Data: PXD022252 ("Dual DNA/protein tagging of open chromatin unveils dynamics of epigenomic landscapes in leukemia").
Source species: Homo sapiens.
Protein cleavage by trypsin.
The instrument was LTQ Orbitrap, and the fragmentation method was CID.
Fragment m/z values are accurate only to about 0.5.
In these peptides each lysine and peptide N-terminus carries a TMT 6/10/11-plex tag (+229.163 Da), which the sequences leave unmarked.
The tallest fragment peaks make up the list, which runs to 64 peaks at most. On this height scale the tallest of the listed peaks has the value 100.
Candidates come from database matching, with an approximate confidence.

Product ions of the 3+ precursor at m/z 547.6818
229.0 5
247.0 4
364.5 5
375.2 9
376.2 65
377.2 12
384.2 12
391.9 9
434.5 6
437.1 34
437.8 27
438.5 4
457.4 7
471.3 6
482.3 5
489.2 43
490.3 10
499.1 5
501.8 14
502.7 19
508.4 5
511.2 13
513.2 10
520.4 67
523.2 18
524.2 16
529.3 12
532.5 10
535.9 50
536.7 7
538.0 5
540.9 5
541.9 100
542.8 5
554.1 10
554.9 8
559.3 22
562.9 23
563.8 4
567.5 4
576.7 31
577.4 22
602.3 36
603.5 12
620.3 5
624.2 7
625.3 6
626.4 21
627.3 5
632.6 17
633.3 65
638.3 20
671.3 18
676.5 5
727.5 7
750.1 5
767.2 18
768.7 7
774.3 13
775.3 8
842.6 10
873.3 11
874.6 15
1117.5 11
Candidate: ENPTGVVLLLK (prob. 99%)
Formula: C70[13C]8H135N15[15N]2O20; Theoretical neutral mass: 1640.0278 Da; Error: -2.6 ppm; Bond coverage: 6 of 10; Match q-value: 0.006; Measured neutral mass: 1640.024 Da; Residues the ladder does not order: E1-P3, V6-L8
Fragment assignments:
541.9,parent-H2O 3+
520.4,b8 2+
376.2,y1
633.3,b10 2+
535.9,y8 2+
489.2,y2
602.3,y3
576.7,b9 2+
671.3,b4
511.2,b8-H2O 2+
377.2,y1 M+1
603.5,y3 M+1
490.3,y2 M+1
457.4,y6 2+
471.3,y2-H2O
364.5,b5 2+